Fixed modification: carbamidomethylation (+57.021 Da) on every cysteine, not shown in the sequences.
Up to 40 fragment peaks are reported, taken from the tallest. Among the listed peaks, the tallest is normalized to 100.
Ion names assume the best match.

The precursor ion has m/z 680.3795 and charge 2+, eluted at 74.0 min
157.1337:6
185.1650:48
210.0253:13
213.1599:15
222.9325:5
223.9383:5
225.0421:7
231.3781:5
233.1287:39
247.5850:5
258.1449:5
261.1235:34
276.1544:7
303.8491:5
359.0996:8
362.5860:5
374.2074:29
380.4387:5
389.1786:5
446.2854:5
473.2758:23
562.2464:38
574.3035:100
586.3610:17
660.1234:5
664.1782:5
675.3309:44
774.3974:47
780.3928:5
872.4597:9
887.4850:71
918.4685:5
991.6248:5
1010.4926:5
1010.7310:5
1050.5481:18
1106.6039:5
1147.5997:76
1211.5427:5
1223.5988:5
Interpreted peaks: 185.1650: a2; 213.1599: b2; 233.1287: PY-CO internal; 258.1449: y2-H2O; 261.1235: PY internal; 276.1544: y2; 374.2074: IPY internal; 473.2758: b4; 562.2464: y5; 574.3035: y10++; 586.3610: b5; 675.3309: y6; 774.3974: y7; 887.4850: y8; 1050.5481: y9; 1147.5997: y10
Shortlist:
1. VIPYLVLGNDEK | 0.99
PTMs: none; Chemical formula: C63H102N14O19; Monoisotopic mass: 1358.7446 Da; Precursor mass error: -0.1 ppm; Bond coverage: 7 of 11; Species: Dehalococcoides mccartyi; Neutral mass: 1358.744 Da; Residues whose order the peaks leave open: V1-I2, G8-D10, E11-K12

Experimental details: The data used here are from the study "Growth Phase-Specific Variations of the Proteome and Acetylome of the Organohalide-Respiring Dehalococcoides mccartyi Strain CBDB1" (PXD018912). The sample under study is from Dehalococcoides mccartyi CBDB1. Experimental condition: strain: CBDB1; material: cells; medium: carbonate-buffered synthetic medium with acetate, hydrogen and 1,2,3-trichlorobenzene. Digestion of the proteins employed trypsin.